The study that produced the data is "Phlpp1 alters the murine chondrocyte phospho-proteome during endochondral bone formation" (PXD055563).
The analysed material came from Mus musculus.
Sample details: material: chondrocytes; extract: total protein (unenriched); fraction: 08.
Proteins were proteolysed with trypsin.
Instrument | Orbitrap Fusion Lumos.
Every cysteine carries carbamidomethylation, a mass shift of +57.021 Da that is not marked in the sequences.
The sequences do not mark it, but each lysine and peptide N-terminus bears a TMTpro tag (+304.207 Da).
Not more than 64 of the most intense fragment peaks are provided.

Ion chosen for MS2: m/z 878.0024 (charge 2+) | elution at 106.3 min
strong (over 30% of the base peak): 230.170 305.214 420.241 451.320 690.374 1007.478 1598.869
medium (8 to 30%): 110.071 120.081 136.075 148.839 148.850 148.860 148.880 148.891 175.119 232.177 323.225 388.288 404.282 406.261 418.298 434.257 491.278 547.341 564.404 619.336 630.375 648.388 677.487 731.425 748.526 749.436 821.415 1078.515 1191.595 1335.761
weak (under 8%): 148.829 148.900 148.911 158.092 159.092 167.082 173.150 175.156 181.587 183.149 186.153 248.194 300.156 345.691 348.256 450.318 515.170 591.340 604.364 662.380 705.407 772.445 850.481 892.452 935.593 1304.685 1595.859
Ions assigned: y1+ +K at 451.320 | y2+ +L at 564.404 | y3+ +L at 677.487 | y4+ +A at 748.526 | y10+ at 1335.761 | b1+ +N(deam) at 420.241 | b2+ +A at 491.278 | b3+ +Q at 619.336 | b4+ +A at 690.374 | b5+ +M at 821.415 | b6+ +A at 892.452 | b7+ +D at 1007.478 | b8+ +A at 1078.515 | b9+ +L at 1191.595 | b10+ +L at 1304.685 | a3+ at 591.340 | a4+ at 662.380 | int. DAL at 300.156 | intact tag at 305.214
Proposed sequence: N(deam)AQAMADALLK
Conf.: 99%
Theoretical neutral mass: 1753.9894 Da
Error: +0.5 ppm
Share of listed intensity explained: 49%
Backbone bonds with an ion: 10 of 10
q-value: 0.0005
Protein: Serine hydroxymethyltransferase, mitochondrial (Shmt2, Q9CZN7)
Organism: Mus musculus
Order not shown by the fragments: none